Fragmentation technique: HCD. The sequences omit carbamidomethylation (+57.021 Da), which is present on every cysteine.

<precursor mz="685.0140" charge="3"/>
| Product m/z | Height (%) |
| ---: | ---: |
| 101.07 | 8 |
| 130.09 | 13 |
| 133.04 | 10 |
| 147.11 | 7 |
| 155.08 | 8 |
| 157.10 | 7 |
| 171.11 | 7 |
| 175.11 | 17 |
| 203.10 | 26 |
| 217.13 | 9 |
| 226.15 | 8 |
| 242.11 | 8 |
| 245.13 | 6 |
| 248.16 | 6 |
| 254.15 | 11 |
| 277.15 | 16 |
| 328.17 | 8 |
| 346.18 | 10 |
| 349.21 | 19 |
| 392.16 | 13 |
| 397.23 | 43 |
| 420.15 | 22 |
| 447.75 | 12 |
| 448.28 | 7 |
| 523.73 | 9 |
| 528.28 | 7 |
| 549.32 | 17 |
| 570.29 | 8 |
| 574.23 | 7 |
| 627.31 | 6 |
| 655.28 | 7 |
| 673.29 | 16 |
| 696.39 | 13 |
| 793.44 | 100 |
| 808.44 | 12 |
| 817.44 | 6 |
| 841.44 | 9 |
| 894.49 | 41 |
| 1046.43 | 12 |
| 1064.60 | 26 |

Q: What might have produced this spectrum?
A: TTGCPGVSTQGLTPFTVTTK, almost certain

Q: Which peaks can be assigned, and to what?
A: 101.07: Imm-Q, 130.09: y1-NH3, 133.04: Imm-C(cam), 147.11: y1, 155.08: internal PG, 157.10: internal GV, 171.11: internal GL, 175.11: y3²⁺, 203.10: b2, 217.13: internal PF-CO, 242.11: b3-H2O, 245.13: internal PF, 248.16: y2, 254.15: internal PGV, 328.17: internal TPF-H2O, 346.18: internal TPF, 349.21: y3, 392.16: a4, 397.23: y7²⁺, 420.15: b4, 447.75: y8²⁺, 448.28: y4, 549.32: y5, 570.29: internal PGVSTQ, 574.23: b6, 655.28: b7-H2O, 673.29: b7, 696.39: y6, 793.44: y7, 808.44: y16-H2O²⁺, 817.44: y16²⁺, 894.49: y8, 1064.60: y10

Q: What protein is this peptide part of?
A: IgGFc-binding protein (FCGBP, Q9Y6R7), residues 1701 to 1720.